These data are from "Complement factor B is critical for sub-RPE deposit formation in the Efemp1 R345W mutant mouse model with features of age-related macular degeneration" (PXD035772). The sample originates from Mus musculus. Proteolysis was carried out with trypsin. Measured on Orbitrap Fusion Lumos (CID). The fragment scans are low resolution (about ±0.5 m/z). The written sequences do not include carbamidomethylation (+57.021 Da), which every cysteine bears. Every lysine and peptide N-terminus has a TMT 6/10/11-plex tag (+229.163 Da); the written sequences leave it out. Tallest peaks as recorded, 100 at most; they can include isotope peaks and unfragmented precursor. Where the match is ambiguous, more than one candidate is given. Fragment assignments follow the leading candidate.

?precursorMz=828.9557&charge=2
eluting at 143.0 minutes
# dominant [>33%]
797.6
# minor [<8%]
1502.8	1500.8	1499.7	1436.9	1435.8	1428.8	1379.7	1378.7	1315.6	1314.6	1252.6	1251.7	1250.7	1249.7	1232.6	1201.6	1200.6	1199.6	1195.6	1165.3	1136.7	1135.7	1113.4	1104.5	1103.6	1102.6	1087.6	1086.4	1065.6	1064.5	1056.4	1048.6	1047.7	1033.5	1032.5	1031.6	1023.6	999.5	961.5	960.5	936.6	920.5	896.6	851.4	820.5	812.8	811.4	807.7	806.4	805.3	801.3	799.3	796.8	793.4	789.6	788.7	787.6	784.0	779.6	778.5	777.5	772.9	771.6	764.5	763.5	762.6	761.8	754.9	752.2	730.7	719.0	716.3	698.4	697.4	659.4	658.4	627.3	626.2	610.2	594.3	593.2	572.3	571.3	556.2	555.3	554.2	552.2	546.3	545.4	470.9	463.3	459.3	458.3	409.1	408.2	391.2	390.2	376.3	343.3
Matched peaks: none
Top candidate: unknown